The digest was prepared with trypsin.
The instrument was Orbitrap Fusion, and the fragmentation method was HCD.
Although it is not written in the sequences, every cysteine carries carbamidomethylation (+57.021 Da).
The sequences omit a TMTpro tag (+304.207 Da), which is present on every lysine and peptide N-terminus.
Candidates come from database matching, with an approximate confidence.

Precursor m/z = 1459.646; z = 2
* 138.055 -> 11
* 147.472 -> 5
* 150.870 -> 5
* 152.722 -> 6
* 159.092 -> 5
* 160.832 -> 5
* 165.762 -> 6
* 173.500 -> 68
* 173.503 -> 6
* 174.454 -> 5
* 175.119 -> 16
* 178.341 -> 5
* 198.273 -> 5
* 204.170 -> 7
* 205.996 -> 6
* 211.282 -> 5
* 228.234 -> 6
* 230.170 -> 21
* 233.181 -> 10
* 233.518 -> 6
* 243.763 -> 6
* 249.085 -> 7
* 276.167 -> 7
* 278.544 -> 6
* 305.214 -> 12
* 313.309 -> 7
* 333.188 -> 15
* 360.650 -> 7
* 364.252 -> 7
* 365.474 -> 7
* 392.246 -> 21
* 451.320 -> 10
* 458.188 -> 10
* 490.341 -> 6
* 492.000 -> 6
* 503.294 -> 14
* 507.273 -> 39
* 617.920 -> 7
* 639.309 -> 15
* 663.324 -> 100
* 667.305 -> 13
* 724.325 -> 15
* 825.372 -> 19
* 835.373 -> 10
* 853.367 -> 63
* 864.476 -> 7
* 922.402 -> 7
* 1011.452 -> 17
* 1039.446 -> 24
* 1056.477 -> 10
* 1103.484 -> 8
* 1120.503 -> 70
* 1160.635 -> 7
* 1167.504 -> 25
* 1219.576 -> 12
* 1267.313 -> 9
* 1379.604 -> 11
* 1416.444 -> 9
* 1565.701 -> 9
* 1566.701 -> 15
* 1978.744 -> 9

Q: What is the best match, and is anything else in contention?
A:
1) SDCGEWQWSVCVPTSGDCGLGTR | near certain

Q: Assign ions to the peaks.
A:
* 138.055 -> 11 ?
* 147.472 -> 5 ?
* 150.870 -> 5 ?
* 152.722 -> 6 ?
* 159.092 -> 5 imm. W
* 160.832 -> 5 ?
* 165.762 -> 6 ?
* 173.500 -> 68 ?
* 173.503 -> 6 ?
* 174.454 -> 5 ?
* 175.119 -> 16 y1
* 178.341 -> 5 ?
* 198.273 -> 5 ?
* 204.170 -> 7 ?
* 205.996 -> 6 ?
* 211.282 -> 5 ?
* 228.234 -> 6 ?
* 230.170 -> 21 ?
* 233.181 -> 10 ?
* 233.518 -> 6 ?
* 243.763 -> 6 ?
* 249.085 -> 7 ?
* 276.167 -> 7 y2
* 278.544 -> 6 ?
* 305.214 -> 12 whole tag
* 313.309 -> 7 ?
* 333.188 -> 15 y3
* 360.650 -> 7 ?
* 364.252 -> 7 a1
* 365.474 -> 7 ?
* 392.246 -> 21 b1
* 451.320 -> 10 ?
* 458.188 -> 10 internal-PTSGD
* 490.341 -> 6 ?
* 492.000 -> 6 ?
* 503.294 -> 14 y5
* 507.273 -> 39 b2
* 617.920 -> 7 ?
* 639.309 -> 15 a3
* 663.324 -> 100 y6
* 667.305 -> 13 b3
* 724.325 -> 15 b4
* 825.372 -> 19 a5
* 835.373 -> 10 y8
* 853.367 -> 63 b5
* 864.476 -> 7 ?
* 922.402 -> 7 y9
* 1011.452 -> 17 a6
* 1039.446 -> 24 b6
* 1056.477 -> 10 ?
* 1103.484 -> 8 y11-NH3
* 1120.503 -> 70 y11
* 1160.635 -> 7 ?
* 1167.504 -> 25 b7
* 1219.576 -> 12 y12
* 1267.313 -> 9 ?
* 1379.604 -> 11 y13
* 1416.444 -> 9 ?
* 1565.701 -> 9 y15
* 1566.701 -> 15 y15 M+1
* 1978.744 -> 9 ?

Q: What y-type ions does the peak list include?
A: y1, y2, y3, y5, y6, y8, y9, y11, y12, y13 and y15.

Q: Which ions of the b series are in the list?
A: b1, b2, b3, b4, b5, b6 and b7.

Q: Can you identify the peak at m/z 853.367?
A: For m/z 853.367, the assignment is b5: the first 5 residues (SDCGE), charge 1+.